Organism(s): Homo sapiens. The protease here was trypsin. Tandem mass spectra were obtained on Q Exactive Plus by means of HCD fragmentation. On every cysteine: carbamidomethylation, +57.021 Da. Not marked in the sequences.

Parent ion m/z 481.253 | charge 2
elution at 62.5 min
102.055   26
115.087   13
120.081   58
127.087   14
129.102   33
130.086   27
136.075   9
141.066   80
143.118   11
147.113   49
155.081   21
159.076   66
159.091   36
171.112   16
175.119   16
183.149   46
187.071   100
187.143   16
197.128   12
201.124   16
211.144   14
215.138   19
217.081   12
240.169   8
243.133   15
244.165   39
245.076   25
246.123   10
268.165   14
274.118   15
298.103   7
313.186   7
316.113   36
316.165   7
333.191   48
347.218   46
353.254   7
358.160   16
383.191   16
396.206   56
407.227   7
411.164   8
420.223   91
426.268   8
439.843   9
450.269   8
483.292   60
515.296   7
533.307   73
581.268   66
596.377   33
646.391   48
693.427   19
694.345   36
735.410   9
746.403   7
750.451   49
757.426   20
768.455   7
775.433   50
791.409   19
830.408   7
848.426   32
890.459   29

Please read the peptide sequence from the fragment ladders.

The precursor is at m/z 481.253, its charge is 2+, and its neutral mass is 960.491 Da.

We read the y series from the C-terminus, starting from water plus a proton (19.018):
y1 147.113: +128.095 = K
y2 333.191: +186.078 = W
y3 420.223: +87.032 = S
y4 533.307: +113.084 = L/I
y5 646.391: +113.084 = L/I
y6 775.433: +129.042 = E
y7 890.459: +115.026 = D
Difference between MH+ and the last y ion: 71.04 = A

Reading from the N-terminal end, the b series starts at a proton (1.007):
b 187.071: +186.064 = a gap (could be W, or A + D, or E + G, in either order)
b 316.113: +129.042 = E

Calculated mass 960.492 Da; matched peptide ADELLSWK. These steps cannot tell L from I.

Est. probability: 0.99
Annotated peaks:
  102.055 Imm-E
  129.102 y1-18
  130.086 y1-17
  147.113 y1
  159.076 a2
  159.091 Imm-W
  187.071 b2
  298.103 b3-18
  316.113 b3
  316.165 y2-17
  333.191 y2
  358.160 internal DEL
  420.223 y3
  515.296 y4-18
  533.307 y4
  646.391 y5
  757.426 y6-18
  775.433 y6
  890.459 y7